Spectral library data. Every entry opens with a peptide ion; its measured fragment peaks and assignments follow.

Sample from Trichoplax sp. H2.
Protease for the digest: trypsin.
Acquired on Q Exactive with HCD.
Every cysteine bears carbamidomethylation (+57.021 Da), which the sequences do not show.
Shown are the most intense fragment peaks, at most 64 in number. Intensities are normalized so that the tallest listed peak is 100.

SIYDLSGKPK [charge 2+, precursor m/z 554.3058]
1) m/z: 173.128 relInt: 100.00 label: a2
2) m/z: 86.097 relInt: 57.18 label: Imm-L/I
3) m/z: 136.076 relInt: 40.38 label: Imm-Y
4) m/z: 201.123 relInt: 37.99 label: b2
5) m/z: 129.102 relInt: 35.84 label: y1-H2O
6) m/z: 907.476 relInt: 23.02 label: y8
7) m/z: 96.757 relInt: 18.32
8) m/z: 84.081 relInt: 17.80 label: Imm-K-NH3
9) m/z: 253.166 relInt: 17.41
10) m/z: 244.165 relInt: 15.03 label: y2
11) m/z: 147.113 relInt: 14.28 label: y1
12) m/z: 120.081 relInt: 13.68
13) m/z: 175.120 relInt: 11.80
14) m/z: 629.399 relInt: 10.38 label: y6
15) m/z: 279.098 relInt: 10.17 label: internal YD
16) m/z: 516.315 relInt: 9.12 label: y5
17) m/z: 110.071 relInt: 6.03
18) m/z: 454.243 relInt: 5.30 label: y8++
19) m/z: 838.468 relInt: 4.92
20) m/z: 84.045 relInt: 4.84
21) m/z: 246.126 relInt: 4.61
22) m/z: 479.217 relInt: 4.44 label: b4
23) m/z: 226.156 relInt: 4.19 label: y2-H2O
24) m/z: 607.267 relInt: 4.08
25) m/z: 133.043 relInt: 4.07
26) m/z: 202.083 relInt: 4.04
27) m/z: 186.124 relInt: 3.72 label: internal GK
28) m/z: 102.055 relInt: 3.52
29) m/z: 745.400 relInt: 3.49
30) m/z: 88.040 relInt: 3.44 label: Imm-D
31) m/z: 429.281 relInt: 3.44 label: y4
32) m/z: 273.156 relInt: 3.41 label: internal SGK
33) m/z: 310.179 relInt: 3.39
34) m/z: 229.118 relInt: 3.23 label: internal DL
35) m/z: 199.071 relInt: 3.20
36) m/z: 712.362 relInt: 3.10
37) m/z: 536.223 relInt: 2.95
38) m/z: 142.847 relInt: 2.94
39) m/z: 725.220 relInt: 2.92
40) m/z: 477.763 relInt: 2.91
41) m/z: 602.368 relInt: 2.88
42) m/z: 870.816 relInt: 2.82
43) m/z: 1006.079 relInt: 2.81
44) m/z: 649.506 relInt: 2.68
45) m/z: 473.197 relInt: 2.67
46) m/z: 225.201 relInt: 2.65
47) m/z: 544.785 relInt: 2.61
48) m/z: 165.161 relInt: 2.58
49) m/z: 115.086 relInt: 2.57
50) m/z: 602.985 relInt: 2.54
51) m/z: 101.071 relInt: 2.35
Confidence: high, 99%

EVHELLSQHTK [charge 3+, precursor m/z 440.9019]
1) m/z: 86.097 relInt: 100.00 label: Imm-L/I
2) m/z: 110.072 relInt: 40.70 label: Imm-H
3) m/z: 84.081 relInt: 25.49 label: Imm-K-NH3
4) m/z: 136.076 relInt: 19.69
5) m/z: 129.102 relInt: 19.59 label: y1-H2O
6) m/z: 201.123 relInt: 13.45 label: a2
7) m/z: 84.045 relInt: 12.59 label: Imm-E-H2O
8) m/z: 477.210 relInt: 10.72 label: b4-H2O
9) m/z: 147.112 relInt: 10.40 label: y1
10) m/z: 72.081 relInt: 10.24 label: Imm-V
11) m/z: 70.066 relInt: 8.12
12) m/z: 130.086 relInt: 8.02 label: y1-NH3
13) m/z: 348.168 relInt: 7.72 label: b3-H2O
14) m/z: 102.055 relInt: 7.35 label: a1
15) m/z: 183.113 relInt: 7.07
16) m/z: 590.289 relInt: 6.74 label: b5-H2O
17) m/z: 239.113 relInt: 6.21 label: internal HT
18) m/z: 101.071 relInt: 6.12 label: Imm-Q
19) m/z: 385.218 relInt: 5.78 label: y3
20) m/z: 173.128 relInt: 5.63
21) m/z: 248.160 relInt: 5.44 label: y2
22) m/z: 600.310 relInt: 5.40 label: y5
23) m/z: 267.109 relInt: 4.83 label: internal HE
24) m/z: 96.755 relInt: 4.29
25) m/z: 74.061 relInt: 4.29 label: y1++
26) m/z: 246.156 relInt: 4.28
27) m/z: 366.177 relInt: 3.79 label: b3
28) m/z: 251.102 relInt: 2.53
29) m/z: 364.865 relInt: 2.53 label: y9+++
30) m/z: 175.119 relInt: 2.51
31) m/z: 215.139 relInt: 2.29
32) m/z: 300.656 relInt: 2.29 label: y5++
33) m/z: 249.098 relInt: 2.20 label: internal HE-H2O
34) m/z: 495.218 relInt: 2.03 label: b4
35) m/z: 362.182 relInt: 2.01
36) m/z: 173.093 relInt: 1.91
37) m/z: 353.157 relInt: 1.81 label: internal SQH
38) m/z: 248.114 relInt: 1.77 label: b4++
39) m/z: 230.149 relInt: 1.69 label: y2-H2O
40) m/z: 131.118 relInt: 1.64
41) m/z: 87.056 relInt: 1.54
42) m/z: 101.108 relInt: 1.54 label: Imm-K
43) m/z: 562.299 relInt: 1.48
44) m/z: 320.175 relInt: 1.43
45) m/z: 281.651 relInt: 1.41
46) m/z: 223.106 relInt: 1.40
47) m/z: 199.107 relInt: 1.29
48) m/z: 201.088 relInt: 1.26
49) m/z: 105.066 relInt: 1.24
50) m/z: 155.117 relInt: 1.22
51) m/z: 496.252 relInt: 1.17 label: y4-NH3
52) m/z: 200.138 relInt: 1.15
53) m/z: 274.133 relInt: 1.15
54) m/z: 155.081 relInt: 1.15
55) m/z: 410.751 relInt: 1.13
56) m/z: 156.077 relInt: 1.13
57) m/z: 138.926 relInt: 1.12
58) m/z: 120.081 relInt: 1.12
59) m/z: 395.709 relInt: 1.11 label: b7-H2O++
60) m/z: 199.180 relInt: 1.11
61) m/z: 233.092 relInt: 1.09
62) m/z: 118.382 relInt: 1.04
63) m/z: 141.557 relInt: 1.03
Confidence: high, 98%

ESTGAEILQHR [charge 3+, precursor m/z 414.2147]
1) m/z: 86.097 relInt: 100.00 label: Imm-L/I
2) m/z: 120.081 relInt: 43.48
3) m/z: 74.061 relInt: 32.40 label: Imm-T
4) m/z: 84.045 relInt: 25.88 label: Imm-E-H2O
5) m/z: 129.102 relInt: 25.59
6) m/z: 136.076 relInt: 22.39
7) m/z: 84.081 relInt: 18.27
8) m/z: 72.081 relInt: 16.67
9) m/z: 175.119 relInt: 16.60 label: y1
10) m/z: 110.071 relInt: 15.17 label: Imm-H
11) m/z: 102.055 relInt: 13.93 label: a1
12) m/z: 101.071 relInt: 13.09 label: Imm-Q
13) m/z: 70.066 relInt: 11.91
14) m/z: 129.066 relInt: 11.08
15) m/z: 147.113 relInt: 10.98
16) m/z: 207.113 relInt: 8.79
17) m/z: 126.055 relInt: 8.76
18) m/z: 553.319 relInt: 8.76 label: y4
19) m/z: 199.181 relInt: 8.51
20) m/z: 171.076 relInt: 8.39
21) m/z: 130.086 relInt: 7.82
22) m/z: 96.757 relInt: 7.78
23) m/z: 440.237 relInt: 7.67 label: y3
24) m/z: 312.179 relInt: 7.51 label: y2
25) m/z: 113.071 relInt: 7.42
26) m/z: 193.097 relInt: 6.59
27) m/z: 159.076 relInt: 3.78
28) m/z: 141.066 relInt: 3.60
29) m/z: 215.137 relInt: 3.52
30) m/z: 60.045 relInt: 3.35 label: Imm-S
31) m/z: 333.703 relInt: 3.23 label: y5++
32) m/z: 200.139 relInt: 3.07
33) m/z: 189.087 relInt: 3.03 label: a2
34) m/z: 258.109 relInt: 2.94 label: internal GAE
35) m/z: 199.071 relInt: 2.92 label: b2-H2O
36) m/z: 344.976 relInt: 2.91
37) m/z: 201.087 relInt: 2.77
38) m/z: 157.134 relInt: 2.76
39) m/z: 197.128 relInt: 2.70
40) m/z: 603.344 relInt: 2.55
41) m/z: 173.129 relInt: 2.43
42) m/z: 230.114 relInt: 2.40 label: internal TGA
43) m/z: 398.224 relInt: 2.38 label: y6++
44) m/z: 144.065 relInt: 2.34
45) m/z: 229.118 relInt: 2.32
46) m/z: 181.060 relInt: 2.19
47) m/z: 173.092 relInt: 2.19
48) m/z: 433.749 relInt: 2.15 label: y7++
49) m/z: 812.208 relInt: 2.13
50) m/z: 235.108 relInt: 2.13
51) m/z: 321.121 relInt: 2.09
52) m/z: 69.071 relInt: 2.07
53) m/z: 189.071 relInt: 2.07
54) m/z: 116.070 relInt: 2.06
55) m/z: 398.172 relInt: 2.05
56) m/z: 277.162 relInt: 2.03 label: y4++
57) m/z: 261.973 relInt: 1.94
58) m/z: 88.040 relInt: 1.92
59) m/z: 70.574 relInt: 1.91
60) m/z: 70.029 relInt: 1.83
61) m/z: 128.206 relInt: 1.81
62) m/z: 68.640 relInt: 1.70
63) m/z: 71.324 relInt: 1.65
64) m/z: 58.455 relInt: 1.65
Confidence: high, 99%

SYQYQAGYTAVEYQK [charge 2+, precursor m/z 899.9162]
1) m/z: 223.107 relInt: 100.00 label: a2
2) m/z: 379.161 relInt: 58.64 label: b3
3) m/z: 292.128 relInt: 57.86 label: internal YQ
4) m/z: 1129.548 relInt: 42.26 label: y10
5) m/z: 251.102 relInt: 34.69 label: b2
6) m/z: 1058.514 relInt: 21.52 label: y9
7) m/z: 438.234 relInt: 19.01 label: y3
8) m/z: 136.076 relInt: 18.81 label: Imm-Y
9) m/z: 838.430 relInt: 18.21 label: y7
10) m/z: 567.275 relInt: 16.03 label: y4
11) m/z: 737.386 relInt: 15.87 label: y6
12) m/z: 1420.646 relInt: 14.87
13) m/z: 1421.675 relInt: 14.56
14) m/z: 666.341 relInt: 13.84 label: y5
15) m/z: 1697.970 relInt: 13.48
16) m/z: 1179.841 relInt: 11.71
17) m/z: 1026.238 relInt: 11.03
18) m/z: 360.274 relInt: 10.85
19) m/z: 403.166 relInt: 10.66
20) m/z: 258.143 relInt: 10.00 label: y2-NH3
21) m/z: 664.224 relInt: 9.99
22) m/z: 287.960 relInt: 9.74
23) m/z: 549.264 relInt: 9.55 label: y4-H2O
24) m/z: 331.494 relInt: 9.40
25) m/z: 129.103 relInt: 8.97 label: y1-H2O
26) m/z: 197.811 relInt: 8.32
Confidence: high, 99%

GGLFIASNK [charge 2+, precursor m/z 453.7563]
1) m/z: 86.097 relInt: 100.00 label: Imm-L/I
2) m/z: 72.081 relInt: 25.61
3) m/z: 120.081 relInt: 21.48 label: Imm-F
4) m/z: 129.102 relInt: 16.75 label: y1-H2O
5) m/z: 84.081 relInt: 11.69 label: Imm-K-NH3
6) m/z: 70.066 relInt: 10.36
7) m/z: 113.071 relInt: 9.10
8) m/z: 147.113 relInt: 8.36 label: y1
9) m/z: 419.224 relInt: 7.68 label: y4
10) m/z: 261.157 relInt: 6.74 label: y2
11) m/z: 157.133 relInt: 6.21 label: internal IA-CO
12) m/z: 233.164 relInt: 6.16
13) m/z: 199.180 relInt: 6.01
14) m/z: 175.119 relInt: 5.95
15) m/z: 159.076 relInt: 5.83 label: internal AS
16) m/z: 84.045 relInt: 5.80
17) m/z: 136.076 relInt: 5.71
18) m/z: 228.135 relInt: 5.65 label: b3
19) m/z: 532.310 relInt: 5.26 label: y5
20) m/z: 504.266 relInt: 4.81
21) m/z: 143.118 relInt: 4.61 label: internal GL-CO
22) m/z: 130.086 relInt: 4.55 label: y1-NH3
23) m/z: 110.072 relInt: 2.76
24) m/z: 251.166 relInt: 2.63
25) m/z: 161.074 relInt: 2.59
26) m/z: 261.971 relInt: 2.50
27) m/z: 96.754 relInt: 2.49
28) m/z: 679.375 relInt: 2.44 label: y6
29) m/z: 96.760 relInt: 2.24
30) m/z: 215.138 relInt: 2.19
31) m/z: 101.071 relInt: 2.10
32) m/z: 185.128 relInt: 1.98 label: internal IA
33) m/z: 187.143 relInt: 1.91
34) m/z: 348.190 relInt: 1.86 label: y3
35) m/z: 86.093 relInt: 1.81
36) m/z: 417.243 relInt: 1.64
37) m/z: 74.061 relInt: 1.57
38) m/z: 185.165 relInt: 1.52
39) m/z: 401.210 relInt: 1.50 label: y4-H2O
40) m/z: 258.103 relInt: 1.46
41) m/z: 276.154 relInt: 1.43
42) m/z: 718.406 relInt: 1.41
43) m/z: 303.524 relInt: 1.38
44) m/z: 102.056 relInt: 1.37
45) m/z: 131.081 relInt: 1.30 label: internal AS-CO
46) m/z: 214.120 relInt: 1.29
47) m/z: 171.113 relInt: 1.23 label: internal GL
48) m/z: 852.678 relInt: 1.19
49) m/z: 538.935 relInt: 1.16
50) m/z: 187.127 relInt: 1.09
51) m/z: 333.010 relInt: 1.07
Confidence: high, 99%